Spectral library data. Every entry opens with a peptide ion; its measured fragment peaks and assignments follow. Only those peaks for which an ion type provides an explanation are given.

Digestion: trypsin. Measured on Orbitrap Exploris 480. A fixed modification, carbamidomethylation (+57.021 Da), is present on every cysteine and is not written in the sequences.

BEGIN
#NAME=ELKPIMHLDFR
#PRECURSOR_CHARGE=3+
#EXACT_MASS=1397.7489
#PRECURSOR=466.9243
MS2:
- 110.071 (42) immonium H
- 120.081 (4) immonium F
- 158.092 (3) y1-NH3+
- 175.119 (8) y1+
- 183.149 (29) internal PI-CO
- 211.144 (18) internal PI
- 215.139 (20) a2+
- 223.156 (2) internal HL-CO
- 225.124 (2) b2-H2O+
- 229.118 (1) internal LD
- 241.112 (2) internal MH-CO
- 242.186 (2) internal LK
- 251.150 (3) internal HL
- 269.108 (4) internal MH
- 305.161 (4) y2-NH3+
- 322.187 (100) y2+
- 339.239 (3) internal LKP
- 342.184 (6) internal PIM
- 353.218 (3) b3-H2O+
- 366.177 (5) internal HLD
- 382.190 (3) internal IMH
- 437.214 (22) y3+
- 450.271 (4) b4-H2O+
- 470.278 (3) internal KPIM
- 479.243 (4) internal PIMH
- 497.217 (7) internal MHLD
- 550.298 (39) y4+
- 563.354 (11) b5-H2O+
- 570.309 (2) y9-NH3++
- 581.365 (2) b5+
- 592.326 (4) internal PIMHL
- 670.330 (2) y5-NH3+
- 687.356 (83) y5+
- 694.395 (18) b6-H2O+
- 707.353 (18) internal PIMHLD
- 712.403 (2) b6+
- 818.396 (87) y6+
- 831.452 (11) b7-H2O+
- 931.480 (29) y7+
- 1010.517 (2) y8-H2O+
- 1028.533 (94) y8+
- 1059.562 (7) b9-H2O+
- 1156.633 (14) y9+
END
Est. probability: 99%